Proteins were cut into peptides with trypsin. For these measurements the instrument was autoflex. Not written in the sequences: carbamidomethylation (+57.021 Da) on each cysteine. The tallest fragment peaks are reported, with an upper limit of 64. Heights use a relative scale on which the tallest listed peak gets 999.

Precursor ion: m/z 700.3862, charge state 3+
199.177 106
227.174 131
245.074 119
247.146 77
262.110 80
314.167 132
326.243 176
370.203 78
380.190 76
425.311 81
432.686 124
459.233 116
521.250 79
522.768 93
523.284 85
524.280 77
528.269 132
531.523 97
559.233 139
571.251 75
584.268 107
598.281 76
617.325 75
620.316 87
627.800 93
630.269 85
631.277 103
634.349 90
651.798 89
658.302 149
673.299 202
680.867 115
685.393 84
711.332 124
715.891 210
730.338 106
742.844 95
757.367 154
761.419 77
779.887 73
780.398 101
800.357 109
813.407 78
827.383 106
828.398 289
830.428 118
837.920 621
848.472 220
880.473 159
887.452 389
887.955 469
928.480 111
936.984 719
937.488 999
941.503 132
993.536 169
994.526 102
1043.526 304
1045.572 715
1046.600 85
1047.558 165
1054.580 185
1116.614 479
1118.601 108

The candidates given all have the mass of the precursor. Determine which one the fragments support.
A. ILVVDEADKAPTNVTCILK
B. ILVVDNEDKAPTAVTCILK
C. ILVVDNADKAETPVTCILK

The answer is A, ILVVDEADKAPTNVTCILK.

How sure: near certain
Fragment ions:
m/z 199.177: a2
m/z 227.174: b2
m/z 245.074: int(DE)
m/z 326.243: b3
m/z 425.311: b4
m/z 523.284: y9++
m/z 617.325: y5-NH3
m/z 634.349: y5
m/z 673.299: int(PTNVTC)
m/z 715.891: y13++
m/z 780.398: y14++
m/z 830.428: y7-NH3
m/z 837.920: y15++
m/z 887.452: y16++
m/z 887.955: y16++ 13C
m/z 928.480: y17-NH3++
m/z 936.984: y17++
m/z 937.488: y17++ 13C
m/z 993.536: y18++
m/z 1045.572: y9
m/z 1054.580: b10
m/z 1116.614: y10